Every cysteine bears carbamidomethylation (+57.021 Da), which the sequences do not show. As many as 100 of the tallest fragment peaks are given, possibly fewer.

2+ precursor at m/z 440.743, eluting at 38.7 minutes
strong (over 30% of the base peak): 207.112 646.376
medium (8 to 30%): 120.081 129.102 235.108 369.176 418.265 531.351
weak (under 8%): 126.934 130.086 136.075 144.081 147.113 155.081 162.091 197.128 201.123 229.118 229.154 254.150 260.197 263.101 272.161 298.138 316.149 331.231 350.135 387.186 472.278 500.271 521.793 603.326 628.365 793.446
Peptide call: SFDLSALK (almost certain)
Modifications: none
Molecular formula: C40H65N9O13
Theoretical neutral mass: 879.4702 Da
Share of listed intensity explained: 85%
Bond coverage: 7 of 7
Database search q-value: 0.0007
Residues whose order the peaks leave open: none
Assignments: 207.11 [a2] | 646.38 [y6] | 120.08 [imm(F)] | 531.35 [y5] | 235.11 [b2] | 418.27 [y4] | 129.10 [y1-H2O] | 260.20 [y2] | 387.19 [int. DLSA] | 147.11 [y1] | 350.14 [b3] | 298.14 [int. DLS-H2O] | 229.12 [int. DL] | 331.23 [y3] | 201.12 [y4-NH3²⁺] | 793.45 [y7] | 130.09 [y1-NH3] | 316.15 [int. DLS] | 263.10 [int. FD] | 272.16 [int. LSA] | 254.15 [int. LSA-H2O] | 628.37 [y6-H2O]

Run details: Digestion was done with trypsin. The technique used to fragment the peptides was HCD.